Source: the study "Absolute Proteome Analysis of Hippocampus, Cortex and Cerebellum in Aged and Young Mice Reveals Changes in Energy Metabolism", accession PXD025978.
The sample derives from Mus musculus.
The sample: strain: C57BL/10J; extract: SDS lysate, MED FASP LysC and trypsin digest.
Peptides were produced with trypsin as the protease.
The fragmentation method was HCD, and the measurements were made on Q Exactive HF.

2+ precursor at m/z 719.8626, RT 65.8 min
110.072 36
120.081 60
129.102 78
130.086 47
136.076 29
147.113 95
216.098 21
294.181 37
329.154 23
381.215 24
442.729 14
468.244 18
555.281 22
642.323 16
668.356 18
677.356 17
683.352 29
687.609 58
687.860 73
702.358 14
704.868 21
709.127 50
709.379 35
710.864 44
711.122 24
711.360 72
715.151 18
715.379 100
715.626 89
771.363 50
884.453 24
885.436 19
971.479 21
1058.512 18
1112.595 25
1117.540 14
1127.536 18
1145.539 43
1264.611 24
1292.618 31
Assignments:
- y1, 147.113
- y1-H2O, 129.102
- precursor-NH3 2+, 711.360
- imm F, 120.081
- b7, 771.363
- y1-NH3, 130.086
- precursor-H2O 2+, 710.864
- b11, 1145.539
- y2, 294.181
- b12, 1292.618
- y12-H2O, 1264.611
- y3, 381.215
- b8, 884.453
- b3, 329.154
- y5, 555.281
- b9, 971.479
- y6, 668.356
- b11-H2O, 1127.536
- y4, 468.244
- b10, 1058.512
- b6, 642.323
- b8 2+, 442.729
Candidate: RGDELAELSSSFK
Match confidence: 99%
Mods: none
Chemical formula: C61H99N17O23
Error: +0.5 ppm
Share of listed intensity explained: 54%
Bond coverage: 8 of 12
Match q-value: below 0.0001
Protein's organism: Mus musculus
Order taken from the database: R1-D3, E4-A6